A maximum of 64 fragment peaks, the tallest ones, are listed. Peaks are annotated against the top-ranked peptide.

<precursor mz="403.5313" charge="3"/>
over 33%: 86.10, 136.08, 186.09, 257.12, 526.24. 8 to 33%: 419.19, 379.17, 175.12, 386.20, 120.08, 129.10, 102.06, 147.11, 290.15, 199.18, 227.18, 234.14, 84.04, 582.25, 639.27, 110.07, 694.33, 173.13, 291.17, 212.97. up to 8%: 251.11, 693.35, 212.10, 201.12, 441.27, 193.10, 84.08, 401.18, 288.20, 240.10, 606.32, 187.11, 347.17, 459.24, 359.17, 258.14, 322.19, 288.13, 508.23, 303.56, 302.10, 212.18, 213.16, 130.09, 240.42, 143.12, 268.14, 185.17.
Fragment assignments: 84.04 (immonium E-H2O), 86.10 (immonium L/I), 102.06 (immonium E), 136.08 (immonium Y), 175.12 (y1), 199.18 (a2), 227.18 (b2), 290.15 (y2), 302.10 (DEG internal), 401.18 (y3-H2O), 419.19 (y3), 441.27 (b4), 582.25 (y4), 639.27 (y5)
Rank 1: LLVDEGYEDR
Probability: 99%
Modifications: none
Chemical formula: C52H81N13O20
Error: -0.0 ppm
Share of listed intensity explained: 44%
Bonds covered: 7 of 9
Taxon: Bos taurus
Measured neutral mass: 1207.572 Da
Order taken from the database: V3-D4

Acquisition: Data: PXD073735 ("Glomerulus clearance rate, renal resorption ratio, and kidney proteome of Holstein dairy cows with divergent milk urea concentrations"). The sample material stems from Bos taurus. Sample conditions: strain: German Holstein; material: kidney cortex and medulla; medium: total mixed ration, 15% crude protein. The sample was digested using trypsin. Instrument of acquisition: Q Exactive HF.